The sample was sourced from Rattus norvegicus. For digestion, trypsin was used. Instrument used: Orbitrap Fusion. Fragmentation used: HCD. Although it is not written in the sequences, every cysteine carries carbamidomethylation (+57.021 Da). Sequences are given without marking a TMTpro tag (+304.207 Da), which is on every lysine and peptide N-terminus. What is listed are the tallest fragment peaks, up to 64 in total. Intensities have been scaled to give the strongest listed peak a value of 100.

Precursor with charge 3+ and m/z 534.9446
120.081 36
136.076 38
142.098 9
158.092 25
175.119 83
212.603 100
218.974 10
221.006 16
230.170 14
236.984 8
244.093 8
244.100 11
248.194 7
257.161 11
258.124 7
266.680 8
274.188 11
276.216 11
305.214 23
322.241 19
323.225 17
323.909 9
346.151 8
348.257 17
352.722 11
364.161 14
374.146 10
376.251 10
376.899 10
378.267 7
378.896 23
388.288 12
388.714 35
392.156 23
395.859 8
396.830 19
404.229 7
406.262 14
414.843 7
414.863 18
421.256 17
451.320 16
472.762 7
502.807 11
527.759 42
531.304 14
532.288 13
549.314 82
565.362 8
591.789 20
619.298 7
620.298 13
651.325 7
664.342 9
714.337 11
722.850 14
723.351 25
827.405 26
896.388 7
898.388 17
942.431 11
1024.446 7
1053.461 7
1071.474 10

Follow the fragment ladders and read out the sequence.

A neutral mass of 1601.812 Da follows from the precursor at m/z 534.9446 with charge 3+.

Reading the y ions from the C-terminus, with water plus a proton (19.018) as the start:
y1 175.119: +156.101 = R
y2 274.188: +99.069 = V
y3 421.256: +147.068 = F
y4 549.314: +128.058 = Q
y5 664.342: +115.028 = D
y6 827.405: +163.063 = Y
y7 942.431: +115.026 = D
y8 1071.474: +129.043 = E
Gap between the last y ion and the whole peptide (MH+): 531.35 = perhaps A + R, or L/I + N, or Q + V, after taking off the terminal +304.21 (order unknown)

Putting the steps together: [531.35]EDYDQFVR. This is not a full sequence.

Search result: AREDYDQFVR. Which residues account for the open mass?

The gap of 531.35 is (tmtpro)-AR, calculated 531.345.
Whole peptide: calculated 1601.812 Da, measured 1601.812.

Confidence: 99%
Fragment matches: 120.081 -> immonium F, 136.076 -> immonium Y, 158.092 -> y1-17, 175.119 -> y1, 244.093 -> internal DQ, 257.161 -> y2-17, 266.680 -> b2^2, 274.188 -> y2, 305.214 -> tag ion, 348.257 -> a1, 376.251 -> b1, 388.714 -> b4^2, 404.229 -> y3-17, 421.256 -> y3, 527.759 -> b6^2, 531.304 -> y4-18, 532.288 -> y4-17, 549.314 -> y4, 591.789 -> b7^2, 664.342 -> y5, 827.405 -> y6, 942.431 -> y7, 1053.461 -> y8-18, 1071.474 -> y8